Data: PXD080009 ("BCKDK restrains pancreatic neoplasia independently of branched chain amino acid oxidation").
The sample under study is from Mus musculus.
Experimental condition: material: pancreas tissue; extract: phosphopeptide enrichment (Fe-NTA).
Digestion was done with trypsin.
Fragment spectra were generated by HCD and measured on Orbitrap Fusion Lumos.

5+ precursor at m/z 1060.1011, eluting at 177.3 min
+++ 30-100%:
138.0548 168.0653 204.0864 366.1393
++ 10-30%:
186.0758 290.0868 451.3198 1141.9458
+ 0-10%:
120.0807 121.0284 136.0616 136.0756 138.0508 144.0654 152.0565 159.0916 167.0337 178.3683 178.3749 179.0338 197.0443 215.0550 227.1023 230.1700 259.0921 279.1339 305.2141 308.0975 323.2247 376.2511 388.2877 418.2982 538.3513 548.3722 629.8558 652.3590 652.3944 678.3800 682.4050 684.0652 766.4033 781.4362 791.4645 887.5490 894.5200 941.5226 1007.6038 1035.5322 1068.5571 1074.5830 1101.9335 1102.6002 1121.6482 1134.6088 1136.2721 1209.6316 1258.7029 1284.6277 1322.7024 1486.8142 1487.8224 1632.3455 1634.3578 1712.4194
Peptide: [TMTpro]-AFEN[Glycan:HexNAc4Hex4NeuGc2]VTDLQWLILDHNLLENSK[TMTpro] at M+1, 0.90
PTMs: a TMTpro tag on the N-terminus, an N-glycan of composition HexNAc4Hex4NeuGc2 on N4 and a TMTpro tag on K22; Calculated mass: 5294.4520 Da; Share of listed intensity explained: 75%; Bond coverage: 12 of 21; Precursor neutral mass: 5295.469 Da (M+1 peak); Order not fixed by the main ion series: F2-E3, V5-I12, L13-D14
Ions assigned:
451.3198  y1
538.3513  y2
652.3944  y3
781.4362  y4
894.5200  y5
1007.6038  y6
1121.6482  y7
1258.7029  y8
629.8558  y8^2
1486.8142  y10
376.2511  b1
652.3590  b3
766.4033  b4
941.5226  y13-NH3^2
138.0548  ox HexNAc fragment
144.0654  ox HexNAc fragment
168.0653  ox HexNAc-2H2O
186.0758  ox HexNAc-H2O
204.0864  ox HexNAc
290.0868  ox NeuGc-H2O
308.0975  ox NeuGc
366.1393  ox HexHexNAc
1141.9458  Y1^3
1209.6316  Y2^3
1712.4194  Y1^2
120.0807  Imm-F
159.0916  Imm-W
305.2141  tag ion
1487.8224  y10 M+1